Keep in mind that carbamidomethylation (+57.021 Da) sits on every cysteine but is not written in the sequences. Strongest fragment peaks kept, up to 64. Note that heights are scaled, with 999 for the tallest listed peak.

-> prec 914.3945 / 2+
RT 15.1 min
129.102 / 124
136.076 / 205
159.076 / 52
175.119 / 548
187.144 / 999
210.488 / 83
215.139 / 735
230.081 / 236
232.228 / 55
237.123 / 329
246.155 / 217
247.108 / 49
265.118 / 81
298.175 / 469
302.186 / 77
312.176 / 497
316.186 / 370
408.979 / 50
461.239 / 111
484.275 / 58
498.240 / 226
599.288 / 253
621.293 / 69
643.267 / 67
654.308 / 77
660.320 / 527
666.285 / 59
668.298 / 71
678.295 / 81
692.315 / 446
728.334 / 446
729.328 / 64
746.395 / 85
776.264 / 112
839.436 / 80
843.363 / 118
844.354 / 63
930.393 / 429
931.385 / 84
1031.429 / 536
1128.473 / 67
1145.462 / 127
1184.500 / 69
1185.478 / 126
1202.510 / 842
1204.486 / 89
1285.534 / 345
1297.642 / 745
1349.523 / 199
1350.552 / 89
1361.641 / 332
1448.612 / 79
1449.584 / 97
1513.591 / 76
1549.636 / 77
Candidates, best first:
#1 TLTYM[Oxidation]GNTSDETGEHR (99%)
Molecular formula: C73H114N22O31S
Precursor mass error: +0.2 ppm
Matched intensity: 65%
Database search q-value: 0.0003
Protein match: Enoyl reductase (ER) domain-containing protein (PHATRDRAFT_30246, B7GA85)
Position in protein: 117-132
Organism: Phaeodactylum tricornutum
Stretches of unproven order: T1-L2, G13-E14
Assigned peaks:
m/z 187.144: a2
m/z 1202.510: y11
m/z 215.139: b2
m/z 175.119: y1
m/z 1031.429: y9
m/z 312.176: y2
m/z 298.175: b3-18
m/z 728.334: y6
m/z 930.393: y8
m/z 316.186: b3
m/z 1285.534: y12-64
m/z 237.123: internal TY-28
m/z 599.288: y5
m/z 498.240: y4
m/z 136.076: Y immonium
m/z 1349.523: y12
m/z 1145.462: y10
m/z 1185.478: y11-17
m/z 843.363: y7
m/z 461.239: b4-18
m/z 265.118: internal TY
m/z 1184.500: y11-18
m/z 1128.473: y10-17
m/z 159.076: internal TG
m/z 247.108: internal TY-18

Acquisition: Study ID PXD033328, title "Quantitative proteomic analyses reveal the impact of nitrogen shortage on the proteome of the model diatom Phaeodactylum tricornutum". In terms of species, the sample is from Phaeodactylum tricornutum. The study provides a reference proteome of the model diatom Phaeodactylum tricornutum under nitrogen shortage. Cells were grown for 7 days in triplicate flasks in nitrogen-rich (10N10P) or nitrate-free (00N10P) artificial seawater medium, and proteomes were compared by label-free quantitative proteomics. Sample conditions: strain: Pt1 CCMP2561; material: cells; time: 7 days. The peptides come from proteins digested with trypsin. Data were collected with HCD fragmentation on Q Exactive HF.